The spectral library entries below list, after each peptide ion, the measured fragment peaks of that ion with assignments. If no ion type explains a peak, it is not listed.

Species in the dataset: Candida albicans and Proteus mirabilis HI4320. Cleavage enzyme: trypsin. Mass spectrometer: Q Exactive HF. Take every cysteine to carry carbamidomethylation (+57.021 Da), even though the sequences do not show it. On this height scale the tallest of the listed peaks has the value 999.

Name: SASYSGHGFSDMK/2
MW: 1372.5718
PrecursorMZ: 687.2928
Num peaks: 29
120.081 163 immonium F
129.103 766 y1-H2O
130.086 566 y1-NH3
131.082 999 a2
136.076 839 immonium Y
147.113 840 y1
159.077 699 b2
167.093 123 GH-CO internal
195.088 285 GH internal
223.108 416 SY-CO internal
228.098 242 b3-H2O
246.108 345 b3
251.104 184 SY internal
260.143 86 y2-H2O
264.109 117 SGH-H2O internal
278.153 749 y2
282.121 97 SGH internal
320.124 112 SYS-H2O internal
338.135 100 SYS internal
339.143 83 SGHG internal
462.199 112 y4-H2O
480.212 107 y4
627.278 82 y5
662.289 174 a7
684.302 455 y6
690.290 87 b7
821.358 168 y7
878.391 137 y8
965.407 291 y9
Assignment confidence: firm

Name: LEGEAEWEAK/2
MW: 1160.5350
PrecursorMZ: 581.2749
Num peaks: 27
129.102 283 y1-H2O
130.086 180 y1-NH3
147.113 306 y1
159.077 54 EG-CO internal
159.092 209 immonium W
169.060 61 EG-H2O internal
173.092 59 EA-CO internal
187.071 142 EG internal
200.139 59 y2-H2O
201.087 176 EA internal
215.139 999 a2
218.150 302 y2
243.134 268 b2
258.110 123 GEA internal
300.155 59 b3
316.129 180 EW internal
329.182 207 y3-H2O
347.191 183 y3
427.158 51 EWE-H2O internal
445.170 48 EWE internal
516.205 96 EAEW internal
533.271 306 y4
662.313 90 y5
733.355 147 y6
919.416 327 y8
1030.445 57 y9-H2O
1048.452 73 y9
Assignment confidence: firm